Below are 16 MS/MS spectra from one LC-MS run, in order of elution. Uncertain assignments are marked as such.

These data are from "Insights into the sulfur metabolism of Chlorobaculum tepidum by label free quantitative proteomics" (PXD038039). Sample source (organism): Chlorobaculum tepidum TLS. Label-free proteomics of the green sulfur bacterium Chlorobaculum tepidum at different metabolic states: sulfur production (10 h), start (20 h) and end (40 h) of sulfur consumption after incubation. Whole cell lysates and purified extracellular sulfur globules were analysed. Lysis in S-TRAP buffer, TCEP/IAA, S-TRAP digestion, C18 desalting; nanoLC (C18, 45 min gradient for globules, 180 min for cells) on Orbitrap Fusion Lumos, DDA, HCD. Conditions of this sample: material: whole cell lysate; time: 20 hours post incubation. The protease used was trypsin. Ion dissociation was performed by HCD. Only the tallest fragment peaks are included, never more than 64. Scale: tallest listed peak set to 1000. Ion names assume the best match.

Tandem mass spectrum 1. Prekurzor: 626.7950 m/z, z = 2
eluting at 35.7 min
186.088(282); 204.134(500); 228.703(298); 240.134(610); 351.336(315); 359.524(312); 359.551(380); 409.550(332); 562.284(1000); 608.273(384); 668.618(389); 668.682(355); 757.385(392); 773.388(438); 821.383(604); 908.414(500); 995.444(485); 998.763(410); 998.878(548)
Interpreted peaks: 204.13: y2 +GK, 821.38: y8, 908.41: y9 +S, 995.44: y10 +S, 757.39: y8-CH4SO, 240.13: b3-H2O
Leading candidate: VSASSGGEM(+15.99)NLGK
Probability correct: 90%
Alternatives: none

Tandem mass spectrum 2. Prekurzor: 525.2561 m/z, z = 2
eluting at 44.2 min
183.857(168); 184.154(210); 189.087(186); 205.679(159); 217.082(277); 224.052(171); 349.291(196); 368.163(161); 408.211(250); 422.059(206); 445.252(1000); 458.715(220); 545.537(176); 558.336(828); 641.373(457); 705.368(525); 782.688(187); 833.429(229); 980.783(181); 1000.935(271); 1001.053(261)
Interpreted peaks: 445.25: y4, 558.34: y5 +L, 705.37: y6 +M(+15.99), 833.43: y7 +Q, 217.08: b2 +TD, 641.37: y6-CH4SO, 189.09: a2
Leading candidate: TDQM(+15.99)LGNVR
Probability correct: 99%
Alternatives: none

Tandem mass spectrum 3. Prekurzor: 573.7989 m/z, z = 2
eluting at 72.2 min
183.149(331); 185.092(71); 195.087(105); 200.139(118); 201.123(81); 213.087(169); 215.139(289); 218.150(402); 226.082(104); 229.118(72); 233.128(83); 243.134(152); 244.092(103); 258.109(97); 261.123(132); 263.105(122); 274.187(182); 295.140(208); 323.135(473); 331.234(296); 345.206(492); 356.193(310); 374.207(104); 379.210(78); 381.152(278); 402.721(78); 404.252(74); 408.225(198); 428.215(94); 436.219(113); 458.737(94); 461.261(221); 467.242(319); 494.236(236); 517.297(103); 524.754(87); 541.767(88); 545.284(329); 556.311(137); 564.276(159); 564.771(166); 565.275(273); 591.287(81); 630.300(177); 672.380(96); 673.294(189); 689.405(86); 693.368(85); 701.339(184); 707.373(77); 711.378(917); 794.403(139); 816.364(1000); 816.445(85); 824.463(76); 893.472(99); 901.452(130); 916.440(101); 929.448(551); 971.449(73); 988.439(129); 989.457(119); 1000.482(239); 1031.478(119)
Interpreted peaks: 218.15: y2 +AK, 331.23: y3 +L, 517.30: y5 +AD, 711.38: y7 +HG, 356.19: y7 2+, 824.46: y8 +I, 461.26: y9 2+ +P, 226.08: b2 +(-17.03)-QN, 323.14: b3 +P, 436.22: b4 +I, 630.30: b6 +HG, 701.34: b7 +A, 816.36: b8 +D, 929.45: b9 +L, 1000.48: b10 +A, 200.14: y2-H2O, 201.12: y2-NH3, 556.31: y6-H2O, 693.37: y7-H2O, 295.14: a3, 408.23: a4, 901.45: a9, 195.09: internal HG, 229.12: internal DL, 244.09: internal GAD, 379.21: internal IHGA, 381.15: internal HGAD, 591.29: internal PIHGAD
Leading candidate: (-17.03)-QNPIHGADLAK
Probability correct: 99%
Alternatives: none

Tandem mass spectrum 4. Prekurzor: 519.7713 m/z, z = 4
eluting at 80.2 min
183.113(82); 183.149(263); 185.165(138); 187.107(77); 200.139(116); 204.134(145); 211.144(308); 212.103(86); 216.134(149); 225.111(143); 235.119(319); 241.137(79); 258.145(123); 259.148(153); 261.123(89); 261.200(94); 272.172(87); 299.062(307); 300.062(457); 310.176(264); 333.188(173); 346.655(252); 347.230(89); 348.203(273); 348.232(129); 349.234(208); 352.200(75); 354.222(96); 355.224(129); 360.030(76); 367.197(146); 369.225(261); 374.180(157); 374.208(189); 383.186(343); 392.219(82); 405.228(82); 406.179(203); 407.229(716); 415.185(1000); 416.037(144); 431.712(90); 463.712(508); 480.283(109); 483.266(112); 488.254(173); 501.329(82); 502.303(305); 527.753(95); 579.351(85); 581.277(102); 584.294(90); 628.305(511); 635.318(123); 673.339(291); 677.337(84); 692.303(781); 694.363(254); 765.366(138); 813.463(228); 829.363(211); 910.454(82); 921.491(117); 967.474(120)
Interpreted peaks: 272.17: y2 +PR, 369.23: y3 +P, 483.27: y4 +N, 694.36: y6 +PN, 921.49: y8 +NL, 216.13: b2 +SK, 635.32: b12 2+, 352.20: y3-NH3, 677.34: y6-NH3
Leading candidate: SKPSTM(+15.99)SLVAHNLPNNPPR
Probability correct: 90%
Alternatives: none

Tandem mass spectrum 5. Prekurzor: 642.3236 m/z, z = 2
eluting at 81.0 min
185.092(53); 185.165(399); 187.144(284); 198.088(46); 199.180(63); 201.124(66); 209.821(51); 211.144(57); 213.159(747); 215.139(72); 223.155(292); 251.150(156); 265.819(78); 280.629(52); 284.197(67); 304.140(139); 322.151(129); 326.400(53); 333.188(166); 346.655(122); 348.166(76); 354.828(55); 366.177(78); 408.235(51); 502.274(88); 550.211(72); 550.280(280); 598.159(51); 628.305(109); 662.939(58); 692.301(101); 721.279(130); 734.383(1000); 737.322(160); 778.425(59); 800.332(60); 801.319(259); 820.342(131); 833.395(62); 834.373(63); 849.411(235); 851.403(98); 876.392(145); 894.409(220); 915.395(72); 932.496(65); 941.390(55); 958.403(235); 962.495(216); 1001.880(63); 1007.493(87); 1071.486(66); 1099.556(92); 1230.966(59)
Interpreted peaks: 734.38: y6, 849.41: y7 +D, 962.50: y8 +I, 1099.56: y9 +H, 550.28: y9 2+, 185.09: b2 +SP, 322.15: b3 +H, 304.14: b3-H2O, 366.18: internal HID
Leading candidate: SPHIDPALYDR
Probability correct: 90%
Alternatives: none

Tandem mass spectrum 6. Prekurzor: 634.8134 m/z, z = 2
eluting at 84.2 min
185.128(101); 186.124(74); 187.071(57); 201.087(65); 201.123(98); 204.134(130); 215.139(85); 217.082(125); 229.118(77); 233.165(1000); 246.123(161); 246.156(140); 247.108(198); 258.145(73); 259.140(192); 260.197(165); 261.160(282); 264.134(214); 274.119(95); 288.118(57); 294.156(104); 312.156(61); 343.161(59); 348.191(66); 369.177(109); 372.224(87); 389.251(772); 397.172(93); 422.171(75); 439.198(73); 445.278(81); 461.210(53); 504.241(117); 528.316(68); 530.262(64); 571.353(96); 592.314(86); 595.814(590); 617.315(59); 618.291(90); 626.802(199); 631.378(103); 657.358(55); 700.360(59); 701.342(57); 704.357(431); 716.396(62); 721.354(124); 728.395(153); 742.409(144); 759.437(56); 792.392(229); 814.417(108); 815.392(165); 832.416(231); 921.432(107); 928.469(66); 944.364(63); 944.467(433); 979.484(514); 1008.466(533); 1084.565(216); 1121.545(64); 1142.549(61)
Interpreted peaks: 260.20: y2 +LK, 445.28: y4 +NA, 592.31: y5 +M(+15.99), 721.35: y6 +E, 792.39: y7 +A, 921.43: y8 +E, 1008.47: y9 +S, 1121.55: y10 +L, 261.16: b2 +FL, 348.19: b3 +S, 528.32: y5-CH4SO, 657.36: y6-CH4SO, 728.40: y7-CH4SO, 944.47: y9-CH4SO, 530.26: b5-H2O, 233.17: a2, 288.12: internal SEA
Leading candidate: FLSEAEM(+15.99)NALK
Probability correct: 99%
Alternatives: none

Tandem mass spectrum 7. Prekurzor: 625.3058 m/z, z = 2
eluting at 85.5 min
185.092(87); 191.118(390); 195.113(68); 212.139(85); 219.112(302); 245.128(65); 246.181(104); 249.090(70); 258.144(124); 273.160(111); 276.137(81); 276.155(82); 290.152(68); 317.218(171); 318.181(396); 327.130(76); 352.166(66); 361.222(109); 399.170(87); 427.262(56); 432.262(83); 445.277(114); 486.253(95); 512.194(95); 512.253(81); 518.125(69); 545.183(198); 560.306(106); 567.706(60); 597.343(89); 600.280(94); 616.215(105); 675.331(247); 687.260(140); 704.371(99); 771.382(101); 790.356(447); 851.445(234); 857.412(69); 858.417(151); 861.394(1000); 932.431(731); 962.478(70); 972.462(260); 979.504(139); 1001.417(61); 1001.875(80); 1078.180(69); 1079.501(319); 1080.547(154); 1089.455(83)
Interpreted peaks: 246.18: y2 +VK, 317.22: y3 +A, 445.28: y4 +Q, 560.31: y5 +D, 675.33: y6 +D, 790.36: y7 +D, 861.39: y8 +A, 932.43: y9 +A, 1079.50: y10 +F, 318.18: b3 +GLF, 191.12: internal FA-CO, 219.11: internal FA, 290.15: internal FAA
Leading candidate: GLFAADDDQAVK
Probability correct: 99%
Alternatives: none

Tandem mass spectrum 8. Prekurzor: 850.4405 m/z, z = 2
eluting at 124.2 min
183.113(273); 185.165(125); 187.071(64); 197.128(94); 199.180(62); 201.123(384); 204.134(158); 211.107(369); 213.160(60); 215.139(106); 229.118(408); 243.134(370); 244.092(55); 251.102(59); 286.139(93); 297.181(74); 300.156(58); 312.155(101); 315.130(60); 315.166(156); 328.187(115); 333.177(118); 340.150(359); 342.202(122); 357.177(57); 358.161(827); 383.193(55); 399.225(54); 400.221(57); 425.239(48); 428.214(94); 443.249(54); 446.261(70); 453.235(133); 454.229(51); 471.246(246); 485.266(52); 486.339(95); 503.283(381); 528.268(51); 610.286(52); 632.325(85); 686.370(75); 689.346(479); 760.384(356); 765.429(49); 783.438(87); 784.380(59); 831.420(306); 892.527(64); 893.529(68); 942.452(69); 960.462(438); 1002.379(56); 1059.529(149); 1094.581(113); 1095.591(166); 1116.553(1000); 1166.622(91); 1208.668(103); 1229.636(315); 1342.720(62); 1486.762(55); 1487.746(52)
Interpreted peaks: 204.13: y2 +GK, 333.18: y3 +E, 446.26: y4 +L, 503.28: y5 +G, 632.33: y6 +E, 689.35: y7 +G, 760.38: y8 +A, 831.42: y9 +A, 960.46: y10 +E, 1059.53: y11 +V, 1116.55: y12 +G, 1229.64: y13 +I, 1342.72: y14 +L, 229.12: b2 +EV, 358.16: b3 +E, 471.25: b4 +L, 315.17: y3-H2O, 942.45: y10-H2O, 211.11: b2-H2O, 340.15: b3-H2O, 453.24: b4-H2O, 201.12: a2, 443.25: a4, 187.07: internal GE, 215.14: internal EL-CO, 243.13: internal EL, 244.09: internal GEG, 286.14: internal GVE, 300.16: internal VEA, 315.13: internal AGEG, 342.20: internal VEL, 357.18: internal GVEA, 399.23: internal IGVE
Leading candidate: EVELIGVEAAGEGLEGK
Probability correct: 99%
Alternatives: none

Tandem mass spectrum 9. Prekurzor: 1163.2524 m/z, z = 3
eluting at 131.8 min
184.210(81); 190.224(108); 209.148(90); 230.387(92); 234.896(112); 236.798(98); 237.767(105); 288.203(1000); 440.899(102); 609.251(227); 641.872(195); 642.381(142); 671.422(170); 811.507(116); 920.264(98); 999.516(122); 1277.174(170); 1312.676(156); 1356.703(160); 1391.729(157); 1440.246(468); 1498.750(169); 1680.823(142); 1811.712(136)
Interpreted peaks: 288.20: y2 +LR, 641.87: y11 2+, 999.52: y19 2+, 1277.17: y25 2+, 1312.68: y26 2+ +A, 1391.73: y28 2+ +AS, 1440.25: y29 2+ +P, 609.25: b5
Leading candidate: KYSDDPASATNGGLITSGSGNPDLEVATLRPDLR
Probability correct: 60%
Alternatives: none

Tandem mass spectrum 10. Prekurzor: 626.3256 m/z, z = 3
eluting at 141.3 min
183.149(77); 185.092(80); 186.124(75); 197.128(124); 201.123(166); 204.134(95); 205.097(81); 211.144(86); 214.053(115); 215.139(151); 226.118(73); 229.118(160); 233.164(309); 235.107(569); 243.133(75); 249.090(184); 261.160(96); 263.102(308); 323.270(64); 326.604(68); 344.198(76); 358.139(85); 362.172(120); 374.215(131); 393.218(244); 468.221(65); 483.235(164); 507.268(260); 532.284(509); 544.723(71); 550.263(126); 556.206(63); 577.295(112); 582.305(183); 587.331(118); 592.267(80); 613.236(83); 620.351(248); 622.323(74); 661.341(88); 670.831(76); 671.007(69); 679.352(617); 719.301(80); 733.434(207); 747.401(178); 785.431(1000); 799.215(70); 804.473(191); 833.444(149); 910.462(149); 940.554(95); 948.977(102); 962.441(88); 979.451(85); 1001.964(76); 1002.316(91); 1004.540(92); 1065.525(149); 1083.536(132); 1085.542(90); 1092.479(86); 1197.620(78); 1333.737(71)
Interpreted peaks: 204.13: y2 +GK, 587.33: y5 +HFV, 785.43: y7 +PT, 393.22: y7 2+, 261.16: b2 +LF, 622.32: b5 +TM(+15.99)L, 679.35: b6 +G, 979.45: b9 +ENG, 186.12: y2-H2O, 344.20: b3-H2O, 661.34: b6-H2O, 233.16: a2, 362.17: internal TM(+15.99)L, 483.24: internal PTHF, 582.31: internal PTHFV
Leading candidate: LFTM(+15.99)LGENGIPTHFVGK
Probability correct: 90%
Alternatives: none
Likely also present: KLIEEGYYSIFGTAGAR, 3+, precursor 625.66. Ions: 374.22: y4, 532.28: y6, 833.44: b7, 1083.54: b9

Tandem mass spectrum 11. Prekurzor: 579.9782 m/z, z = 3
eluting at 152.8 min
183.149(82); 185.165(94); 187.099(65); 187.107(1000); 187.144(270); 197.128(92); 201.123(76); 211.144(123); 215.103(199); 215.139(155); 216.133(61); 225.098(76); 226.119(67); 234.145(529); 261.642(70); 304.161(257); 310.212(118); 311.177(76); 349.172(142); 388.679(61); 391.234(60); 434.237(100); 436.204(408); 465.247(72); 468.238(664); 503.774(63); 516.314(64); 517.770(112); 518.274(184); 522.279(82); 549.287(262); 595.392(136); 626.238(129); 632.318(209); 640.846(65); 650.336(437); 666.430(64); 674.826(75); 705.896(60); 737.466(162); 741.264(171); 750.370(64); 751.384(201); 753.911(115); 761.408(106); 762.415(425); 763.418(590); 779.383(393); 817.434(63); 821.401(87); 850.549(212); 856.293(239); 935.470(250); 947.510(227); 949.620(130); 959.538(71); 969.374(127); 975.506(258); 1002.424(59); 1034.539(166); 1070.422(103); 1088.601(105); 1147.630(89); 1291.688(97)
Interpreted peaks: 234.15: y2 +SK, 349.17: y3 +D, 436.20: y4 +S, 549.29: y5 +I, 650.34: y6 +T, 763.42: y7 +L, 959.54: y9 +PV, 762.42: y13 2+, 215.10: b2 +DV, 632.32: b5 +NFR, 779.38: b6 +F, 975.51: b8 +PV, 216.13: y2-H2O, 187.11: a2, 751.38: a6, 947.51: a8, 187.14: internal LT-CO, 197.13: internal PV, 201.12: internal IS, 215.14: internal LT, 310.21: internal PVL
Leading candidate: DVNFRFPVLTISDSK
Probability correct: 99%
Alternatives: none

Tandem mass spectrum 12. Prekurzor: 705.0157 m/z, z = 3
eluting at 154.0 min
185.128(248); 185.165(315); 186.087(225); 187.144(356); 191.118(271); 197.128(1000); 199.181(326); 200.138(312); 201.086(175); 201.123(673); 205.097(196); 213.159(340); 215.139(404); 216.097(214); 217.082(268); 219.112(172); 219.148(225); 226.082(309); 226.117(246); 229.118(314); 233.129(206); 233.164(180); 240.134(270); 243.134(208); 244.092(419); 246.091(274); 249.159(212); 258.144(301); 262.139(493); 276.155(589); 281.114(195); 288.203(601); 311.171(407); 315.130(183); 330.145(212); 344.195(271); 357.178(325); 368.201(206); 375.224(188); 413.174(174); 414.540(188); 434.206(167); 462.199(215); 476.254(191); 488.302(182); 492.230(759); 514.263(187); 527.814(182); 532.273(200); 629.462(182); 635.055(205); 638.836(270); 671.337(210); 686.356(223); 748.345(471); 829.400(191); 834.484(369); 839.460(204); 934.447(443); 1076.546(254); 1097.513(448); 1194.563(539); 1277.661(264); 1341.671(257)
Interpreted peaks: 288.20: y2 +LR, 532.27: y4 +ED, 748.35: y6 +TD, 934.45: y8 +SV, 1097.51: y9 +Y, 1194.56: y10 +P, 246.09: b2 +MN, 514.26: y4-H2O, 829.40: y7-H2O
Leading candidate: MNIYIGNLPYSVTDEDLR
Probability correct: 90%
Alternatives: none

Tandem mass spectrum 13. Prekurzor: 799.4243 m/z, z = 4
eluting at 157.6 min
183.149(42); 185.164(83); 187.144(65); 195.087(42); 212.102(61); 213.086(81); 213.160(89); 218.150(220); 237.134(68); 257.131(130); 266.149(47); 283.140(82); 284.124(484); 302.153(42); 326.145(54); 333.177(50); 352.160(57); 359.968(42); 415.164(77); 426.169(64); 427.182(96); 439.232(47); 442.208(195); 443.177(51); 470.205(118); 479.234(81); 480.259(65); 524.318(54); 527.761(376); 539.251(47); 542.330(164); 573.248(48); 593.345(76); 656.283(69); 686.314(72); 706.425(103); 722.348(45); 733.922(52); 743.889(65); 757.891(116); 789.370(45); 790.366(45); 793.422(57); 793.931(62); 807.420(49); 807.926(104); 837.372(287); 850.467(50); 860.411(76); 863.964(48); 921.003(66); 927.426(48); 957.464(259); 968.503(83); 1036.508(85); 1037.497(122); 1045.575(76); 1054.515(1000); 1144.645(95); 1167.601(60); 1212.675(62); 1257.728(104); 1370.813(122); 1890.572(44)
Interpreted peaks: 218.15: y2 +AK, 333.18: y3 +D, 789.37: y7, 860.41: y8 +A, 957.46: y9 +P, 479.23: y9 2+, 1054.52: y10 +P, 527.76: y10 2+, 1167.60: y11 +I, 1212.68: y22 2+, 302.15: b3 +VAM, 1036.51: y10-H2O, 1037.50: y10-NH3, 807.42: y15-H2O 2+, 266.15: internal PPA, 283.14: internal PAN, 284.12: internal PAD, 326.15: internal PNN, 352.16: internal DHV, 415.16: internal MPAD, 439.23: internal PNNL, 470.21: internal PADW, 480.26: internal KDHV, 790.37: y7 13C
Leading candidate: VAMPADWPNNLLIKDHVIIPPANNVEDAK
Probability correct: 90%
Alternatives: none

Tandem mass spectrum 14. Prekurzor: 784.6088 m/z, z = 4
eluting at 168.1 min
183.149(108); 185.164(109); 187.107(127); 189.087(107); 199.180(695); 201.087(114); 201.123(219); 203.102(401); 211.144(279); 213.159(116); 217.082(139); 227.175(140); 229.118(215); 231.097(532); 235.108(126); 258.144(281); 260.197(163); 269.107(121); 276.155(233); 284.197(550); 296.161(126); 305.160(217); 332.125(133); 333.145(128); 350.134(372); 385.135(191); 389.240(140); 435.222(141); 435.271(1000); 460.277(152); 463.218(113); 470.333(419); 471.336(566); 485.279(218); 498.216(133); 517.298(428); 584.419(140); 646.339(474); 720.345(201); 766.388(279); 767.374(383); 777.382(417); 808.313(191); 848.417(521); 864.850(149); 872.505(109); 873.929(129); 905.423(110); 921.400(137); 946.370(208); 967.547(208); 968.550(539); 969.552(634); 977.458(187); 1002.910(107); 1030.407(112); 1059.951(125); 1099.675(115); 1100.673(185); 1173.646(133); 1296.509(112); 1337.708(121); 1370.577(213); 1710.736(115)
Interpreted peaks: 276.16: y2 +EK, 389.24: y3 +I, 460.28: y4 +A, 517.30: y5 +G, 646.34: y6 +E, 777.38: y7 +M, 848.42: y8 +A, 977.46: y9 +E, 284.20: b3 +AVL, 258.14: y2-H2O, 332.13: internal EAM
Leading candidate: AVLISEDNNFWHHEGFDFEAMEGAIEK
Probability correct: 90%
Alternatives: none

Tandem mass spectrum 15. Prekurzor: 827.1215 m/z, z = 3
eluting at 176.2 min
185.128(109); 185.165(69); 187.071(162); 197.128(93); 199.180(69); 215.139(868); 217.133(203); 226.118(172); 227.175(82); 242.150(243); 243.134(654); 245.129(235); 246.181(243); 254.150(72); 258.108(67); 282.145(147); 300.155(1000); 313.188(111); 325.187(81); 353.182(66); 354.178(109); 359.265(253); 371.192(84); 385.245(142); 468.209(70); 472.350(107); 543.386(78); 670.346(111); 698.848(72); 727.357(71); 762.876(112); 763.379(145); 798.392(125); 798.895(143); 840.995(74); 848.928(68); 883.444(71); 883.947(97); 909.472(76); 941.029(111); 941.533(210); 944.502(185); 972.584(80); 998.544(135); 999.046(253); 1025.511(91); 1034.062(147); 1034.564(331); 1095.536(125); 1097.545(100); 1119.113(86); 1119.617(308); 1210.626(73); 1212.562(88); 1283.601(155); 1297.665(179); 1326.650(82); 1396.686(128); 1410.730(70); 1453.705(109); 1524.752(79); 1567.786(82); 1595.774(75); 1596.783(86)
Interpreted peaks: 246.18: y2 +VK, 359.27: y3 +L, 472.35: y4 +I, 543.39: y5 +A, 972.58: y9, 841.00: y15 2+, 941.03: y17 2+ +AE, 998.54: y18 2+ +D, 1034.06: y19 2+ +A, 1119.11: y21 2+ +GL, 243.13: b2 +LE, 300.16: b3 +G, 670.35: b7, 282.15: b3-H2O, 215.14: a2, 185.13: internal LA, 187.07: internal EG, 199.18: internal IL-CO, 226.12: internal PQ, 227.18: internal IL, 242.15: internal LQ, 258.11: internal ADA, 313.19: internal LQA, 325.19: internal PQV, 371.19: internal EGLA, 941.53: y17 2+ 13C, 999.05: y18 2+ 13C, 1034.56: y19 2+ 13C
Leading candidate: LEGLADAEIRPQVDGMLQAILVK
Probability correct: 99%
Alternatives: none

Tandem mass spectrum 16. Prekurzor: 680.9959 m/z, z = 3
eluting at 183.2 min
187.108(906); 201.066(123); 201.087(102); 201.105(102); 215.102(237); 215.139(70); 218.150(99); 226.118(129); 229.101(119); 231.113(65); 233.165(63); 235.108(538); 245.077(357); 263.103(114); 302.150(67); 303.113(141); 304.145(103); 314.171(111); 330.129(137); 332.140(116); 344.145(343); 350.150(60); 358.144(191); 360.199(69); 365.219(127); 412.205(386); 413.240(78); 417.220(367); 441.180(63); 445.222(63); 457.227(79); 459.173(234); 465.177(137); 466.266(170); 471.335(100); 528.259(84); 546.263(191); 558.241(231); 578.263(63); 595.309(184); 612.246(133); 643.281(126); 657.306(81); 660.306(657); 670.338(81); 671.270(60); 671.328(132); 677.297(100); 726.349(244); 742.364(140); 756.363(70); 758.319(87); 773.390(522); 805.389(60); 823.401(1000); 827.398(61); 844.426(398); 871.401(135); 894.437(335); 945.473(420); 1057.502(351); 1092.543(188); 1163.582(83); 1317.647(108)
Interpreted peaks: 218.15: y2 +AK, 365.22: y3 +F, 466.27: y4 +T, 595.31: y5 +E, 726.35: y6 +M, 823.40: y7 +P, 412.21: y7 2+, 894.44: y8 +A, 1057.50: y9 +Y, 215.10: b2 +DV, 330.13: b3 +D, 459.17: b4 +E, 558.24: b5 +V, 671.33: b6 +I, 742.36: b7 +A, 871.40: b8 +E, 805.39: y7-H2O, 187.11: a2, 201.09: internal AE, 201.11: internal PM-CO, 229.10: internal PM, 235.11: internal YA, 245.08: internal DE, 314.17: internal IAE, 344.15: internal VDE, 358.14: internal PME, 413.24: internal EVIA, 457.23: internal DEVI, 677.30: internal PMETFA
Leading candidate: DVDEVIAEIYAPMETFAK
Probability correct: 90%
Alternatives: none